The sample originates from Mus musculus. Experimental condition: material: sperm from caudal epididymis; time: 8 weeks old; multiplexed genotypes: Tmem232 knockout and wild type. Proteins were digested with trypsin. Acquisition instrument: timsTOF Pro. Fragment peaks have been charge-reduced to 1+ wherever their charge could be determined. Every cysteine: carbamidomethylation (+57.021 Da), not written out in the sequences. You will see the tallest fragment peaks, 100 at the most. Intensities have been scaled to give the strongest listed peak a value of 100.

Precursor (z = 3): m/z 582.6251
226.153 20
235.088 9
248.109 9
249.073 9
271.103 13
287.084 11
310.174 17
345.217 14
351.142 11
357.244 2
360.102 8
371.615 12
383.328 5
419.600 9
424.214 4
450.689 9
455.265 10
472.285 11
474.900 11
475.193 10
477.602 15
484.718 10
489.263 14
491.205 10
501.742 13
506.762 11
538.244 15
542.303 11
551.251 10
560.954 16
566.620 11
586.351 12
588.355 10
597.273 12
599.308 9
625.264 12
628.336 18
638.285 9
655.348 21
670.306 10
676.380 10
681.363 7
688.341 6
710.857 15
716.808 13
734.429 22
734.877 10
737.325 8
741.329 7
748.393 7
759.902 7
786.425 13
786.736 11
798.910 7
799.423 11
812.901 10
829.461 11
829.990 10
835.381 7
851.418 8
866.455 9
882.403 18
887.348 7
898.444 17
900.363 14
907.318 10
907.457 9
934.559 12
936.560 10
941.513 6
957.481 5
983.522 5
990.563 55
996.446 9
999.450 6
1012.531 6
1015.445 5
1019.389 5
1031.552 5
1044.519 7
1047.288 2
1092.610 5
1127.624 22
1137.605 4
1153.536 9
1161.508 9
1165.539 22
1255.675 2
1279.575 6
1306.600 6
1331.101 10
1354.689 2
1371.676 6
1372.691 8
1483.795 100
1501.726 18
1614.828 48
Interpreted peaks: {"y3 +TPK": 345.217, "y5 +LQ": 586.351, "y9": 990.563, "y10 +H": 1127.624, "y11 +Q": 1255.675, "y11++": 628.336, "y13 +DL": 1483.795, "y14 +M": 1614.828, "b4": 491.205, "b8": 900.363, "b8++": 450.689, "y4-H2O": 455.265, "y12-NH3++": 676.380, "y14-H2O++": 798.910, "b3-H2O": 360.102, "b9-NH3": 996.446}
Putative IDs:
1. MMDLQHGSLFLQTPK: confident
PTMs: none; Chemical formula: C77H124N20O22S2; Mass error: -6.1 ppm; Explained intensity: 30%; Bond coverage: 8 of 14; Taxon: Mus musculus; Neutral mass: 1744.853 Da; Peptide ends: one end was not made by the enzyme; Order taken from the database: D3-L4, G7-S8, L9-F10, L11-Q12, T13-K15